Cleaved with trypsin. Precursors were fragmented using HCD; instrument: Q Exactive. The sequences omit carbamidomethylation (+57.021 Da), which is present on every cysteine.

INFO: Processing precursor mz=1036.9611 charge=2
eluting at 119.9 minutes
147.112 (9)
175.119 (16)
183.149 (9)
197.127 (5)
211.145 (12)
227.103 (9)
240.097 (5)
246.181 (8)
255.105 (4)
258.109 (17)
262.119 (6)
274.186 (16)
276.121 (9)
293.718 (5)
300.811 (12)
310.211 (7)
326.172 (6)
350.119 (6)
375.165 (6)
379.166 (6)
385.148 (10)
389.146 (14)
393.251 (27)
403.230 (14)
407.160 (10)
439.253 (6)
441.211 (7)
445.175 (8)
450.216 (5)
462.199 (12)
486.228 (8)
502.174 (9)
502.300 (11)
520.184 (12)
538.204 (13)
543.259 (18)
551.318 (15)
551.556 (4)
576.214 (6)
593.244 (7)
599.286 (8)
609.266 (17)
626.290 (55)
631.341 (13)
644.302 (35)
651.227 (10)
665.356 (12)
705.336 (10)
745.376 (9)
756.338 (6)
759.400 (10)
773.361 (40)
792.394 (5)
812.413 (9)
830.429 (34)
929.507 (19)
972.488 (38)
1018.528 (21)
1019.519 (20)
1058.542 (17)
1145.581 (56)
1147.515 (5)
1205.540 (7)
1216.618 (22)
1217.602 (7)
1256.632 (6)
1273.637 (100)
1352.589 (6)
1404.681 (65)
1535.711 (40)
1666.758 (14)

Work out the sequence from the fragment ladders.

Precursor neutral mass is 2071.908 Da (m/z 1036.9611, charge state 2+).

y ions read from the C-terminal end; the starting point is water plus a proton (19.018):
y1 175.119: +156.101 = R
y2 274.186: +99.067 = V
y3 403.230: +129.044 = E
y4 502.300: +99.070 = V
y5 631.341: +129.041 = E
y6 759.400: +128.059 = Q
y7 830.429: +71.029 = A
y8 929.507: +99.078 = V
y9 1058.542: +129.035 = E
y10 1145.581: +87.039 = S
y11 1216.618: +71.037 = A
y12 1273.637: +57.019 = G
y13 1404.681: +131.044 = M
y14 1535.711: +131.030 = M
y15 1666.758: +131.047 = M
MH+ - last y ion: 406.16 = a gap, not read here

b series | from N-terminus | start H+ (1.007):
b? 276.121: +275.114 = a gap consistent with F + Q, or K + M(+15.99), or M(+15.99) + Q
b? 407.160: +131.039 = M
b? 538.204: +131.044 = M

So far the sequence reads [gap 275.114]MMMMGASEVAQEVEVR, with masses in place of the unread parts.

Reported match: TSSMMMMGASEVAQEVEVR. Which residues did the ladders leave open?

TSS weighs 275.112, for the gap of 275.114.
The whole peptide comes to 2071.905 Da, against 2071.908 measured.

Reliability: secure, 99%
Assigned peaks: y12 (1273.637); y13 (1404.681); y10 (1145.581); y14 (1535.711); y7 (830.429); y11 (1216.618); y8 (929.507); b3-H2O (258.109); y9 (1058.542); y1 (175.119); y2 (274.186); b4-H2O (389.146); y15 (1666.758); y3 (403.230); b5 (538.204); y5 (631.341); b5-H2O (520.184); y4 (502.300); b6-H2O (651.227); b4 (407.160); y6 (759.400); b3 (276.121); int. SMM (350.119); a4 (379.166)